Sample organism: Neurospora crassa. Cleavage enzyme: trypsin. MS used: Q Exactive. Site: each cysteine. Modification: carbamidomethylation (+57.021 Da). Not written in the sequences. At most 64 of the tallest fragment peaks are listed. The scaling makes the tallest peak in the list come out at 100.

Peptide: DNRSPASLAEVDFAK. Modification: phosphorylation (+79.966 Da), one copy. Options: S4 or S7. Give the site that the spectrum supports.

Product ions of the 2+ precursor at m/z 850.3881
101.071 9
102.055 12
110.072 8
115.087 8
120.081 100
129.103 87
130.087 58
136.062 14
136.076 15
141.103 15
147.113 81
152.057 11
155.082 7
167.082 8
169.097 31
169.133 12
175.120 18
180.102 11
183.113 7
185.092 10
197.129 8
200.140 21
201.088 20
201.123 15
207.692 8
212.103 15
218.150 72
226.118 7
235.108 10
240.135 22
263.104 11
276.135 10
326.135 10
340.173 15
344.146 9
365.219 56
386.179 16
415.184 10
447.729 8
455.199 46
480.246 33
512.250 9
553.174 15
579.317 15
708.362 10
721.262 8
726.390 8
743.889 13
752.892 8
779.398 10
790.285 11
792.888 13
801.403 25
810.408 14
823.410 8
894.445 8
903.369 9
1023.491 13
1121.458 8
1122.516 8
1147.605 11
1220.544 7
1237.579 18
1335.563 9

Site = S4; peptide = DNRS[Phospho]PASLAEVDFAK. b4 at 553.174, b6 at 721.262 and y11 at 1147.605 will fit S4 but will not fit S7.

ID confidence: 99%
Assignments:
102.055: imm. E
120.081: imm. F
129.103: y1-H2O
130.087: y1-NH3
141.103: int(PA-CO)
147.113: y1
169.097: int(PA)
200.140: y2-H2O
201.088: int(AE)
201.123: y2-NH3
218.150: y2
235.108: int(DF-CO)
263.104: int(DF)
326.135: int(EVD-H2O)
344.146: int(EVD)
365.219: y3
386.179: b3
415.184: int(AEVD)
447.729: b9-H3PO4(2+)
455.199: b4-H3PO4
480.246: y4
512.250: b10-H3PO4(2+)
553.174: b4
579.317: y5
708.362: y6
721.262: b6
743.889: y14-H3PO4(2+)
779.398: y7
790.285: b7-H2O
792.888: y14(2+)
801.403: precursor-H3PO4(2+)
823.410: b8-H3PO4
894.445: b9-H3PO4
903.369: b8-H2O
1023.491: b10-H3PO4
1121.458: b10
1147.605: y11
1220.544: b11
1237.579: b12-H3PO4
1335.563: b12